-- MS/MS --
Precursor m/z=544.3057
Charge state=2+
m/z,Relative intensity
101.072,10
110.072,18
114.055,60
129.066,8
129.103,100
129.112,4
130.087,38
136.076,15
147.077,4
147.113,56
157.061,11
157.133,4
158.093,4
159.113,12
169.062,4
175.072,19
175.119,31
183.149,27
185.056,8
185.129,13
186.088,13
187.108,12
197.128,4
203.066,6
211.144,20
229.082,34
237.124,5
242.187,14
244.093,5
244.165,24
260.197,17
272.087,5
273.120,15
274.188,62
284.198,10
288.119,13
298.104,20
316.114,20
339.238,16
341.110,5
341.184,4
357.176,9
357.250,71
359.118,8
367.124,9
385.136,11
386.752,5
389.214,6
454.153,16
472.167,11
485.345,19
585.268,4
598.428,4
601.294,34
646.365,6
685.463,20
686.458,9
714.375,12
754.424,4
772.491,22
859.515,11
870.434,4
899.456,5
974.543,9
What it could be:
1. [+42.0106]-ADSSSLKPIK - 0.99
Precursor error: +4.4 ppm | Matched intensity: 61% | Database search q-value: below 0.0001
Peak identities: 129.103 is y1-H2O, 357.250 is y3, 114.055 is b1, 147.113 is y1, 130.087 is y1-NH3, 229.082 is b2, 183.149 is int PI-CO, 772.491 is y7, 685.463 is y6, 298.104 is b3-H2O, 316.114 is b3, 211.144 is int PI, 175.072 is int SS, 485.345 is y4, 260.197 is y2, 339.238 is y3-H2O, 242.187 is y2-H2O, 288.119 is a3, 385.136 is b4-H2O, 157.061 is int SS-H2O, 472.167 is b5-H2O, 974.543 is y9, 357.176 is b7-H2O²⁺, 185.056 is int DS-H2O, 203.066 is int DS, 386.752 is y7²⁺, 598.428 is y5, 147.077 is int SS-CO

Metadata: This one is from Neurospora crassa. Sample details: strain: FGSC 2489; genotype: wild type; medium: Vogel's salts, pre-grown on 2% sucrose; treatment: D-galacturonic acid + L-rhamnose; dose: 1 mM each; time: 2 minute. Proteins were digested with trypsin. The mass spectrometer used for acquisition was Q Exactive.